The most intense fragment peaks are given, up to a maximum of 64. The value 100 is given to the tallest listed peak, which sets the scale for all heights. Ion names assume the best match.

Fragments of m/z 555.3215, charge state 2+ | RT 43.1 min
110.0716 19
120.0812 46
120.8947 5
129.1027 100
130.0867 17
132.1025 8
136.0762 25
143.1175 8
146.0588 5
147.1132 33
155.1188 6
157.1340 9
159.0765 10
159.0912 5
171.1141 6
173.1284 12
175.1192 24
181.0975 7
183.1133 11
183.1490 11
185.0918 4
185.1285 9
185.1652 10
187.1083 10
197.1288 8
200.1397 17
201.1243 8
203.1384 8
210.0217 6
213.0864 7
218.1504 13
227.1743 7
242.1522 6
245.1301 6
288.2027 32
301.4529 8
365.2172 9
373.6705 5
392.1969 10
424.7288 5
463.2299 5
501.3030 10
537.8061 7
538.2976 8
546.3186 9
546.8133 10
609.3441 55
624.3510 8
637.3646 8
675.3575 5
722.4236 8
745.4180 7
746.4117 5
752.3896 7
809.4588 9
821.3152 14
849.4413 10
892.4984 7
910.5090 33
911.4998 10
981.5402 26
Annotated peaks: 120.0812 [imm. F]; 129.1027 [y1-H2O]; 130.0867 [y1-NH3]; 147.1132 [y1]; 183.1133 [b2-NH3]; 200.1397 [b2]; 201.1243 [y2-NH3]; 218.1504 [y2]; 242.1522 [b5-H2O 2+]; 245.1301 [PF internal]; 365.2172 [y3]; 392.1969 [PFF internal]; 501.3030 [b5]; 546.3186 [p-H2O 2+]; 546.8133 [p-NH3 2+]; 609.3441 [y5]; 722.4236 [y6]; 745.4180 [b7]; 809.4588 [y7]; 892.4984 [b8]; 910.5090 [y8]; 981.5402 [y9]
Top hit: KATSIPFFAK
Chance of being right: 99%
Modifications: none
Calculated monoisotopic mass: 1108.6281 Da
Backbone bonds with an ion: 8 of 9
Protein match: Dihydropyrimidine dehydrogenase [NADP(+)] (dpyd, Q6NYG8)
Residues: 700-709
Species: Danio rerio

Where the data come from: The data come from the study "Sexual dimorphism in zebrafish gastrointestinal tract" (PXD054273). This sample is of Danio rerio origin. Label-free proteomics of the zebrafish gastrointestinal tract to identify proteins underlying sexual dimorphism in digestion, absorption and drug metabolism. Sample conditions: material: gastrointestinal tract. The protease used was trypsin. Recorded with HCD fragmentation (instrument: Q Exactive HF).